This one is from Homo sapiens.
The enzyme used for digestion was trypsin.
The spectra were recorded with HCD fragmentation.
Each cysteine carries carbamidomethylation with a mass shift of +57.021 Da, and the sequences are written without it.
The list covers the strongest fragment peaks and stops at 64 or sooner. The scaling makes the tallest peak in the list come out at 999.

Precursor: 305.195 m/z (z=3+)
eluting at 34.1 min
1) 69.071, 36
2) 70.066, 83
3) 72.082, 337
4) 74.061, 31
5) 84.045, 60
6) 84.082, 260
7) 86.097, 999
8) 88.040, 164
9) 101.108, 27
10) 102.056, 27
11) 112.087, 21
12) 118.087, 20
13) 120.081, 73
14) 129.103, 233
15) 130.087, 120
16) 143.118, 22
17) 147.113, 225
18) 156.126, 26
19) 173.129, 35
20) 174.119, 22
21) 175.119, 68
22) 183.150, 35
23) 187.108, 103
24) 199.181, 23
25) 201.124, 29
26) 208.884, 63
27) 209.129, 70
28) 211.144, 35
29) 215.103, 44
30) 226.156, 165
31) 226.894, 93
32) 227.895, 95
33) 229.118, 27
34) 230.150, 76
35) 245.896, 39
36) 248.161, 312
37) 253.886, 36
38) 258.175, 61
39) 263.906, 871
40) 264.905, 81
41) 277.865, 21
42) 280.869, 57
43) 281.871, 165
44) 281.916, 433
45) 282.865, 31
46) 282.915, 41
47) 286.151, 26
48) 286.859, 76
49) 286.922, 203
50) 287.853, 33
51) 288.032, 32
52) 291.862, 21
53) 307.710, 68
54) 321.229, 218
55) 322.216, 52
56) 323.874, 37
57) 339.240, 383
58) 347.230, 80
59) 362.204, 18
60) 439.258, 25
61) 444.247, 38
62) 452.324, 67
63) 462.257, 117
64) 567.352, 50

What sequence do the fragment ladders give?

The precursor appears at m/z 305.195 with charge 3+; its neutral mass is 912.563 Da.

Starting from water plus a proton (19.018), the y series reads from the C-terminus:
y1 147.113: +128.095 = K
y2 248.161: +101.048 = T
y3 347.230: +99.069 = V
y4 462.257: +115.027 = D
Taking the last y ion from MH+ leaves 451.31 = an unread stretch

b series read N-terminus first; origin at a proton (1.007):
b2 226.156: +225.149 = a gap, perhaps K + P
b3 339.240: +113.084 = L/I
b4 452.324: +113.084 = L/I
b5 567.352: +115.028 = D
From the final b ion to the whole peptide (MH+ minus water): 328.21 = an unread stretch

These singly charged ions give only part of the sequence: [225.149 Da]LLDVTK. Leu and Ile weigh the same, so both are written L.

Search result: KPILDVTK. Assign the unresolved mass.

Gap 225.149 -> KP (225.148)
Peptide mass: 912.564 Da (calculated).

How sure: 99%
Interpreted peaks: imm(P) = 70.066, imm(V) = 72.082, y1++ = 74.061, imm(K-NH3) = 84.082, imm(L/I) = 86.097, imm(D) = 88.040, a1 = 101.108, y1-H2O = 129.103, y1-NH3 = 130.087, y1 = 147.113, int VT-CO = 173.129, y3++ = 174.119, int PI-CO = 183.150, int DV-CO = 187.108, int VT = 201.124, b2-NH3 = 209.129, int PI = 211.144, int DV = 215.103, b2 = 226.156, int LD = 229.118, y2-H2O = 230.150, y2 = 248.161, b3-H2O = 321.229, b3-NH3 = 322.216, b3 = 339.240, y3 = 347.230, int PILD = 439.258, y4-H2O = 444.247, b4 = 452.324, y4 = 462.257, b5 = 567.352